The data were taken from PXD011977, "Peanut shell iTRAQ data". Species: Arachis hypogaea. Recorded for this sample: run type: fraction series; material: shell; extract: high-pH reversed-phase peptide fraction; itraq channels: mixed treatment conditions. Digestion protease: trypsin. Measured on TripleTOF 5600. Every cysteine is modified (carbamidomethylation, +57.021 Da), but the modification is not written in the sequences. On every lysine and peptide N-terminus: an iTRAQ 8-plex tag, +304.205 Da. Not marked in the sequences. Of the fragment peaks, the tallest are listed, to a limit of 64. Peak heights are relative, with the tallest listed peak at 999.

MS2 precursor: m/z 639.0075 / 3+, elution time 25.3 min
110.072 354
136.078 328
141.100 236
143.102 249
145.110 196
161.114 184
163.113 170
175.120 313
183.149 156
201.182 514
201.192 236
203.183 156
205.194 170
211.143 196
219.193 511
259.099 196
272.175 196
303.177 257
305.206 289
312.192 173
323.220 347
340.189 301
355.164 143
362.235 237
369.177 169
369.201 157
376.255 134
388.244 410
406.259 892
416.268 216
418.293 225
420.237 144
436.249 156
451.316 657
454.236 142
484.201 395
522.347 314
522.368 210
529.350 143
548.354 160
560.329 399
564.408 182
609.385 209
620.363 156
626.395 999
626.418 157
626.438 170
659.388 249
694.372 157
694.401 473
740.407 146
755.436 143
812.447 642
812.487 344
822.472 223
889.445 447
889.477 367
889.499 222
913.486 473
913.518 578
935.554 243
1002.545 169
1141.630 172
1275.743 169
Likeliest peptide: TPGVDDLTGEPLIQR
Reliability: 50%
Other candidates: TPGVDDITGEPLIQR (50%)
Mass alone cannot separate the I and L versions.
Measured neutral mass: 1914.001 Da
Fragment annotation (first sequence):
175.120	y(1)
303.177	y(2)
340.189	internal EPL
369.177	internal PGVD
406.259	b(1)
416.268	y(3)
484.201	internal PGVDD
529.350	y(4)
560.329	b(3)
626.395	y(5)
755.436	y(6)
812.447	y(7)
889.445	b(6)
913.518	y(8)
1002.545	b(7)
1141.630	y(10)